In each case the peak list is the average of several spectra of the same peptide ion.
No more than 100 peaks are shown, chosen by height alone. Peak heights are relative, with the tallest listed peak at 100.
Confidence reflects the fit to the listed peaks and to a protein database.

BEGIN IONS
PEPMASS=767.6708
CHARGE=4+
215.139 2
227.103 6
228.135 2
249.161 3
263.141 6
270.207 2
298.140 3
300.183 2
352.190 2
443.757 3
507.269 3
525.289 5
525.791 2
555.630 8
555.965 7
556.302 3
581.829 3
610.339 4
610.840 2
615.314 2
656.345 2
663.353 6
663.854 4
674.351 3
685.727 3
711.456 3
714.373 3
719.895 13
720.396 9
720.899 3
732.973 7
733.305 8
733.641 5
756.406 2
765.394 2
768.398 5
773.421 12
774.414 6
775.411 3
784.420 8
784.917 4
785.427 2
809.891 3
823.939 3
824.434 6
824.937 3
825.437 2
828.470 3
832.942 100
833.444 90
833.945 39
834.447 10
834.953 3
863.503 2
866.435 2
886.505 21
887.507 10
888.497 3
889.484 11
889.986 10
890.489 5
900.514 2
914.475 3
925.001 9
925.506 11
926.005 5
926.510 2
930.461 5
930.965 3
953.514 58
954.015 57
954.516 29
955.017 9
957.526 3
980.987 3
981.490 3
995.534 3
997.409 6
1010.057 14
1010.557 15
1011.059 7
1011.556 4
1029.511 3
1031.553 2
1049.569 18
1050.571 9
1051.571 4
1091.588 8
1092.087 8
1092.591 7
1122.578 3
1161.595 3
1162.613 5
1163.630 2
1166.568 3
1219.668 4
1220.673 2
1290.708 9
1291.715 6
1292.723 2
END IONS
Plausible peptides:
1. KFPAETVLYLGALPELSVSFLREQGFR [high, 90%]
Monoisotopic mass: 3066.6542 Da | Intensity explained: 86% | Bonds covered: 12 of 26 | Organism: Escherichia coli
Fragment assignments:
507.269  y4
663.353  y11++
719.895  y12++
784.420  y13++
832.942  y14++
555.630  y14+++
889.484  y15++
925.001  y16++
953.514  y17++
1010.057  y18++
1091.588  y19++
674.351  b6
773.421  b7
886.505  b8
443.757  b8++
1049.569  b9
525.289  b9++
581.829  b10++
1219.668  b11
610.339  b11++
1290.708  b12
1122.578  y9-NH3
823.939  y14-H2O++
824.434  y14-NH3++
656.345  b6-H2O
1031.553  b9-H2O
227.103  internal PE
298.140  internal PAE
525.791  b9++ isotope
555.965  y14+++ isotope
556.302  y14+++ 2nd isotope
610.840  b11++ isotope
663.854  y11++ isotope
720.396  y12++ isotope
720.899  y12++ 2nd isotope
774.414  b7 isotope
775.411  b7 2nd isotope
784.917  y13++ isotope
785.427  y13++ 2nd isotope
824.937  y14-NH3++ isotope
825.437  y14-NH3++ 2nd isotope
833.444  y14++ isotope
833.945  y14++ 2nd isotope
834.447  y14++ 3rd isotope
887.507  b8 isotope
888.497  b8 2nd isotope
889.986  y15++ isotope
890.489  y15++ 2nd isotope
925.506  y16++ isotope
926.005  y16++ 2nd isotope
926.510  y16++ 3rd isotope
954.015  y17++ isotope
954.516  y17++ 2nd isotope
955.017  y17++ 3rd isotope
1010.557  y18++ isotope
1011.059  y18++ 2nd isotope
1011.556  y18++ 3rd isotope
1050.571  b9 isotope
1051.571  b9 2nd isotope
1092.087  y19++ isotope
1092.591  y19++ 2nd isotope
1220.673  b11 isotope
1291.715  b12 isotope
1292.723  b12 2nd isotope

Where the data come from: Sample from Escherichia coli. Fragmented using HCD.